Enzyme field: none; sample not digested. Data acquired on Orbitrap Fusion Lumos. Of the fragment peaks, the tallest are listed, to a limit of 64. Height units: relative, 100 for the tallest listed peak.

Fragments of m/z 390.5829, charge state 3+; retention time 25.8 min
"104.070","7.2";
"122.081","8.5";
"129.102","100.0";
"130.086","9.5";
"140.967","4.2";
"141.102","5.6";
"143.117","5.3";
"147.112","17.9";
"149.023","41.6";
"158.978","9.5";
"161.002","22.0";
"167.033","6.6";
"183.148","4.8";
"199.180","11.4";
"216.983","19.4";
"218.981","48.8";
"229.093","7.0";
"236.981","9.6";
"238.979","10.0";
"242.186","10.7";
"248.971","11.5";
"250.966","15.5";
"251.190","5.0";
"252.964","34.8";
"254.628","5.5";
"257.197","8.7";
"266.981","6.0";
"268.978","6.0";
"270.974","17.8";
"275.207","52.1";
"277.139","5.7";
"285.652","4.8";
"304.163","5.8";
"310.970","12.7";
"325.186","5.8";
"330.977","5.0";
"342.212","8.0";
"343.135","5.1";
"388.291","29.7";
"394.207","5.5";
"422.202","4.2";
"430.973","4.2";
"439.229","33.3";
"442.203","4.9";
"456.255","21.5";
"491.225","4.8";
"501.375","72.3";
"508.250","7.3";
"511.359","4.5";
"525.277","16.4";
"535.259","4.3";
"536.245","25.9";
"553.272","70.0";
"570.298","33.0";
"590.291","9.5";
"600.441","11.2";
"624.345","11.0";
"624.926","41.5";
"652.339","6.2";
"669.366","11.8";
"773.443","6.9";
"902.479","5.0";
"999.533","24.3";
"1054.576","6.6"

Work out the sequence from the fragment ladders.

The neutral mass of the precursor (m/z 390.5829, 3+) is 1168.727 Da.

y-ion series, C-terminus onward, starting at 19.018 (water plus a proton):
y1 147.112: +128.094 = K
y2 275.207: +128.095 = K
y3 388.291: +113.084 = L/I
y4 501.375: +113.084 = L/I
y5 600.441: +99.066 = V
Subtracting the last y ion from MH+: 569.29 = residues not identified by this step

Reading from the N-terminal end, the b series starts at a proton (1.007):
b ion 342.212: +341.205 = residues not identified by this step
b ion 456.255: +114.043 = N
b ion 570.298: +114.043 = N
b ion 669.366: +99.068 = V

Sequence with mass gaps: (341.205 Da)NNVLLKK. Mass does not tell L from I, so L stands for either.

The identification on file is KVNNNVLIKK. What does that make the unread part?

341.205: KVN, 341.206 by calculation
Whole peptide: calculated 1168.729 Da, measured 1168.727.

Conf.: near certain, 99%
Identified fragments: {"y1-H2O": 129.102, "y1-NH3": 130.086, "y1": 147.112, "y4 2+": 251.190, "y2-H2O": 257.197, "y2": 275.207, "b5-NH3 2+": 277.139, "b5 2+": 285.652, "b3-NH3": 325.186, "b3": 342.212, "int. NNN": 343.135, "y3": 388.291, "b4-NH3": 439.229, "int. VNNN": 442.203, "b4": 456.255, "y4": 501.375, "b5-NH3": 553.272, "b5": 570.298, "y5": 600.441, "b6-NH3": 652.339, "b6": 669.366}